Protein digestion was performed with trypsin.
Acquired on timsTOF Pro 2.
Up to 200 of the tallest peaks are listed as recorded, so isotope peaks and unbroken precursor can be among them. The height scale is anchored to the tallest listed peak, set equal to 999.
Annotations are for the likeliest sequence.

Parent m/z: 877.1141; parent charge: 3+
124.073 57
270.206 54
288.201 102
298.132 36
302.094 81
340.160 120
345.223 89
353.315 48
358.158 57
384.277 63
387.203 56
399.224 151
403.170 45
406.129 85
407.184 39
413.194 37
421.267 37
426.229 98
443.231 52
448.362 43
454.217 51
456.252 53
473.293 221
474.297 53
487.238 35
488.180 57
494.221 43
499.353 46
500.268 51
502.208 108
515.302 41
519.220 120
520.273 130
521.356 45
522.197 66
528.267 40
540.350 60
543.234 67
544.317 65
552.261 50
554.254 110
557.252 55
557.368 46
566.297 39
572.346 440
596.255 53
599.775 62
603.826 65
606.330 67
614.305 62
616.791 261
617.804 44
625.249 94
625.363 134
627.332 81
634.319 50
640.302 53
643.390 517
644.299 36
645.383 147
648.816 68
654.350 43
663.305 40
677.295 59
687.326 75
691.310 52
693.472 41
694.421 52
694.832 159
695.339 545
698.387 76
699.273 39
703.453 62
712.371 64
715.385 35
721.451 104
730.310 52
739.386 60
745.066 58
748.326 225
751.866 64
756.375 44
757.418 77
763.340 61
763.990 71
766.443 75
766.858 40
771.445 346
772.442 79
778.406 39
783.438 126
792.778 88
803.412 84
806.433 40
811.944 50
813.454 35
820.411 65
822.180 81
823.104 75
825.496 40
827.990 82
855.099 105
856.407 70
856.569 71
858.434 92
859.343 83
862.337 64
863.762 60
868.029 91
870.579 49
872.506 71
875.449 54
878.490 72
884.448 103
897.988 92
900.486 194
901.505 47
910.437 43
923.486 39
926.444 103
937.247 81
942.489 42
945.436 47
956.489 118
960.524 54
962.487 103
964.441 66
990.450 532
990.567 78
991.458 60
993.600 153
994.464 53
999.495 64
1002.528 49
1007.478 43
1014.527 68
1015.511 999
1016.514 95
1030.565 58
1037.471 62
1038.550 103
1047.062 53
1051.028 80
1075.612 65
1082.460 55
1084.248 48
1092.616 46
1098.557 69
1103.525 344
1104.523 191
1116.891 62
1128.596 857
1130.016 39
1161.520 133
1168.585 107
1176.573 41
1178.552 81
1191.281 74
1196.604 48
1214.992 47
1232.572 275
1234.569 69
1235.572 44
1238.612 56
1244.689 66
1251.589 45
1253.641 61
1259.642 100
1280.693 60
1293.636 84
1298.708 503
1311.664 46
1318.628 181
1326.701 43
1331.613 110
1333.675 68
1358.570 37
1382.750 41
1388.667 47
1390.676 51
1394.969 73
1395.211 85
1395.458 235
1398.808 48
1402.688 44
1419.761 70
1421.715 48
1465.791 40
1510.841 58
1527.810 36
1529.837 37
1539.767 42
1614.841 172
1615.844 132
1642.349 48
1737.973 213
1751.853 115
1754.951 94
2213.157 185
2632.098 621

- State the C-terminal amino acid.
  Arginine [R].

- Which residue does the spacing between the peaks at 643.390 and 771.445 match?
  Taking the difference yields 128.055, in agreement with glutamine (Q), residue mass 128.059.

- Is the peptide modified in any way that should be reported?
  Yes. To be listed: oxidation on M2.

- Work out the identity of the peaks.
  288.201 y2, 345.223 y3, 572.346 y5, 643.390 y6, 771.445 y7, 900.486 y8, 1015.511 y9, 1128.596 y10, 1298.708 y12, 519.220 b6, 677.295 b8, 748.326 b9, 990.450 b11, 1103.525 b12, 1232.572 b13, 1388.667 b15, 1614.841 b17, 456.252 y4-17, 1280.693 y12-18, 811.944 y15-17^2+, 1047.062 y20-18^2+, 730.310 b9-18, 1168.585 b13-64, 358.158 internal LDE, 399.224 internal LEVG, 772.442 y7 isotope, 991.458 b11 isotope, 1016.514 y9 isotope, 1104.523 b12 isotope, 1615.844 b17 isotope

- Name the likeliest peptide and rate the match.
  1) SM[Oxidation]GGAVSAAELLEVGILDEQAVQGLR (prob. 99%)

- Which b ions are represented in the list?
  b6, b8, b9, b11, b12, b13, b15 and b17.

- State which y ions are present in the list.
  y2, y3, y5, y6, y7, y8, y9, y10 and y12.

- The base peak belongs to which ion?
  At m/z 1015.511 the ion is y9, which denotes the last 9 residues (DEQAVQGLR), charge 1+.

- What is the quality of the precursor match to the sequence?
  From the calculated m/z, 877.1216, an error of -8.5 ppm follows.